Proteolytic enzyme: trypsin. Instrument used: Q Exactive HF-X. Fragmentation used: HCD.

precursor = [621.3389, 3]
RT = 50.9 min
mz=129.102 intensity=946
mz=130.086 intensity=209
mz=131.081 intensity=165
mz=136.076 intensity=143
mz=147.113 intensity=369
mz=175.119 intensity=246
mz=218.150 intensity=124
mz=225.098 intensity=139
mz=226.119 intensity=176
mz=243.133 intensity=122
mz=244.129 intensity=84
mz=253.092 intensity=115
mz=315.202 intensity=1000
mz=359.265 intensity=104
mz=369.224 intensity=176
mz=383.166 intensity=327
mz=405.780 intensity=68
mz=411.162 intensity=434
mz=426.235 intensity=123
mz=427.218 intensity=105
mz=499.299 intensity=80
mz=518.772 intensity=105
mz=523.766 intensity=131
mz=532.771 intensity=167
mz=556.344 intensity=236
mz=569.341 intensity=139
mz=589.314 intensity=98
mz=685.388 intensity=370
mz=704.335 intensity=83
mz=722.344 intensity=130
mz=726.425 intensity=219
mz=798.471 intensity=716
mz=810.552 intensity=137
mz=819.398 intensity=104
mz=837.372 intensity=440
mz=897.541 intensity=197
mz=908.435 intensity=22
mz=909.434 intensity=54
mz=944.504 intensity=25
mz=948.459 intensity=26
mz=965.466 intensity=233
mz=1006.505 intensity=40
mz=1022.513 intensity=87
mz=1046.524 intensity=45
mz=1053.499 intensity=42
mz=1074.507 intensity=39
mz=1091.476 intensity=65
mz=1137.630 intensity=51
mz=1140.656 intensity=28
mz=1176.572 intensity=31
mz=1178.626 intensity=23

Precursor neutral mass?
1860.995 Da, which is the difference m/z − 1.00728 multiplied by 3.

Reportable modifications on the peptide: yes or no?
Nope.

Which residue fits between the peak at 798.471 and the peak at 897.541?
Peak-to-peak difference 99.070; matches valine (V), residue mass 99.068.

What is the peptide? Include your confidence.
SADHPTLDKVLELQPAK
Chance of being right: 99%
Alternatives: none

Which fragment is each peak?
ion	m/z
y_1-H2O	129.102
y_1-NH3	130.086
a_2	131.081
y_1	147.113
y_2	218.150
internal-DH-CO	225.098
internal-QP	226.119
internal-LE	243.133
internal-DK	244.129
internal-DH	253.092
y_3	315.202
a_4	383.166
b_4	411.162
y_4-NH3	426.235
internal-PTLD	427.218
b_10-H2O 2+	523.766
b_10 2+	532.771
y_5	556.344
b_11 2+	589.314
y_6	685.388
b_7-H2O	704.335
b_7	722.344
y_13 2+	726.425
y_7	798.471
b_8	837.372
y_8	897.541
b_9	965.466
b_10-H2O	1046.524
y_10	1140.656
Likely co-fragmented peptide: ERSSSLQGMDMASLPPR [z=3] - y_1 175.119, y_3 369.224, y_5 569.341, y_10 1074.507, b_10 1091.476